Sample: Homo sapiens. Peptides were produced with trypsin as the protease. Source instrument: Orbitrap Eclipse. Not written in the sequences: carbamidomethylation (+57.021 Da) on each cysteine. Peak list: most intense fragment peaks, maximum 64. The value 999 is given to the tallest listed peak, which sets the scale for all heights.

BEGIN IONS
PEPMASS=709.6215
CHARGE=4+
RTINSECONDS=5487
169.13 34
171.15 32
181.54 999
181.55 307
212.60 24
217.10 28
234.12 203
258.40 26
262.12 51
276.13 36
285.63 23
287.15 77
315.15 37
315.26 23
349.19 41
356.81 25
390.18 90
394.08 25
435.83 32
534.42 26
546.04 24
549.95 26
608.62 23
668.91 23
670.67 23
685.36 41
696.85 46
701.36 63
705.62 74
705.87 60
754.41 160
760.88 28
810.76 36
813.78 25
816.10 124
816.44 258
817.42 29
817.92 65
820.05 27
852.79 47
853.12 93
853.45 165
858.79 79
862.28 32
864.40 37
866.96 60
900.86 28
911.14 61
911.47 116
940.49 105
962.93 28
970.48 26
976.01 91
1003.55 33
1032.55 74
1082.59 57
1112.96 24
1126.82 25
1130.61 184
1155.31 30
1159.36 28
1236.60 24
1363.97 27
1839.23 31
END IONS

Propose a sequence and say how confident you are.
- NFQWPVLAFVIQHHDLEGLEIAMK, 0.99

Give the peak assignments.
  234.12 a2+
  262.12 b2+
  349.19 y3+
  390.18 b3+
  696.85 y12++
  760.88 y13++
  816.10 y21+++
  816.44 y21+++ M+1
  817.42 y14++
  853.45 b22+++
  858.79 y22+++
  866.96 y15++
  940.49 y16++
  976.01 y17++
  1003.55 y9+
  1032.55 y18++
  1130.61 y20++

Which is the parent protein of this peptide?
E3 ubiquitin-protein ligase MYCBP2 (MYCBP2, O75592), residues 3538 to 3561.